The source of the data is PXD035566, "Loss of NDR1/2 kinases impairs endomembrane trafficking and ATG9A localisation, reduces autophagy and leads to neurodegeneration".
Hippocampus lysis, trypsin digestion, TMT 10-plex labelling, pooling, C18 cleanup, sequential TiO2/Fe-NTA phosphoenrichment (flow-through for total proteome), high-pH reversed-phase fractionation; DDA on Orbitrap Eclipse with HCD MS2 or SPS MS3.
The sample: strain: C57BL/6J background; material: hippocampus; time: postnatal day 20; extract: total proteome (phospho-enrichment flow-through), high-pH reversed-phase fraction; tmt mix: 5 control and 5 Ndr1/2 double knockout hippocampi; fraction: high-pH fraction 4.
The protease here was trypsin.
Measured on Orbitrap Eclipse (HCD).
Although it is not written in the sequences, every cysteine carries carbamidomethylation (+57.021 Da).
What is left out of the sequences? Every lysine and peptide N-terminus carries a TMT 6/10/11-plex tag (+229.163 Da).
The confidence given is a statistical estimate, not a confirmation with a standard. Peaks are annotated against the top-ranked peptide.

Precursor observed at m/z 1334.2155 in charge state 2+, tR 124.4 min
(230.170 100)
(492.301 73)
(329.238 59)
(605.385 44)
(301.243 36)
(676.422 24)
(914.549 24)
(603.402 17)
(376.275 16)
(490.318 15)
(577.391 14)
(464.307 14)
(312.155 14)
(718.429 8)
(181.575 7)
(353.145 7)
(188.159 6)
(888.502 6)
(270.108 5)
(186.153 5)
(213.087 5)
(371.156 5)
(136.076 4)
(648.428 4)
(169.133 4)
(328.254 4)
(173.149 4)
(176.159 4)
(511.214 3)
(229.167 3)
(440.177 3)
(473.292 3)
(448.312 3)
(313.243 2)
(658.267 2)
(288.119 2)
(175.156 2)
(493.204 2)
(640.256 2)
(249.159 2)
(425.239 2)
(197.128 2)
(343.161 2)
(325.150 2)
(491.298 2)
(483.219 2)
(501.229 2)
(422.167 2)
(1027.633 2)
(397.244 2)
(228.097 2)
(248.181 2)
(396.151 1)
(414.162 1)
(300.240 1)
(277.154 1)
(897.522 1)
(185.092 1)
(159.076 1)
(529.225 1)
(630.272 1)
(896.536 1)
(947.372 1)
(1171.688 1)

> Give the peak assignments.
376.28 y1
490.32 y2
603.40 y3
718.43 y4
914.55 y6
1027.63 y7
1171.69 y9
329.24 b1
492.30 b2
605.39 b3
676.42 b4
888.50 b6
473.29 y2-NH3
896.54 y6-H2O
897.52 y6-NH3
301.24 a1
464.31 a2
577.39 a3
648.43 a4
159.08 int. GT
169.13 int. PV-CO
185.09 int. PD-CO
197.13 int. PV
213.09 int. PD
249.16 int. YL-CO
270.11 int. PDG
277.15 int. YL
288.12 int. SAE
312.16 int. PVD
343.16 int. DIN
371.16 int. PDGT
397.24 int. SIPV
425.24 int. IPVD
529.23 int. PDGTSA
136.08 imm(Y)
230.17 intact tag

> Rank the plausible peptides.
{"VYLAPDGTSAEYGSIPVDINK": "99%"}

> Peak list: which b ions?
b1, b2, b3, b4 and b6.

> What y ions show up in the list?
y1, y2, y3, y4, y6, y7 and y9.

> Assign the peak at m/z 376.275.
The peak at m/z 376.275 comes from y1, that is, the last residue (K), charge 1+.